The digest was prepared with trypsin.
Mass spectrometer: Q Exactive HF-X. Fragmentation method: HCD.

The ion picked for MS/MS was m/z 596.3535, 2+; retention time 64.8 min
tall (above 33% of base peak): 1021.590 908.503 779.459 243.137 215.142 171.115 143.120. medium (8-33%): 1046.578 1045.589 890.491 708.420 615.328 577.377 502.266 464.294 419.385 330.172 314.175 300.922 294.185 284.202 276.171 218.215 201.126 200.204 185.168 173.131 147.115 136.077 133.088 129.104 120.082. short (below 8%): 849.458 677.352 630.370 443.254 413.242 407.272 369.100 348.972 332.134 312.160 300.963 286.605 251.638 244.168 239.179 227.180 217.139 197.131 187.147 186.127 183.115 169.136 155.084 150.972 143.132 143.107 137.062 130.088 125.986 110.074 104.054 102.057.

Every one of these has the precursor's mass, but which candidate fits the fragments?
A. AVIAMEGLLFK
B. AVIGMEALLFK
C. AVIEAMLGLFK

C, peptide AVIEAMLGLFK. Matched b and y ions: 10 for A, 8 for B and 14 for C.

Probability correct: 99%
Marked peaks:
102.057  immonium E
104.054  immonium M
120.082  immonium F
129.104  y1-H2O
130.088  y1-NH3
143.120  a2
147.115  y1
171.115  b2
215.142  int(IE-CO)
243.137  int(IE)
284.202  b3
294.185  y2
314.175  int(IEA)
332.134  int(EAM)
407.272  y3
413.242  b4
464.294  y4
577.377  y5
615.328  b6
708.420  y6
779.459  y7
890.491  y8-H2O
908.503  y8
1021.590  y9
1045.589  b10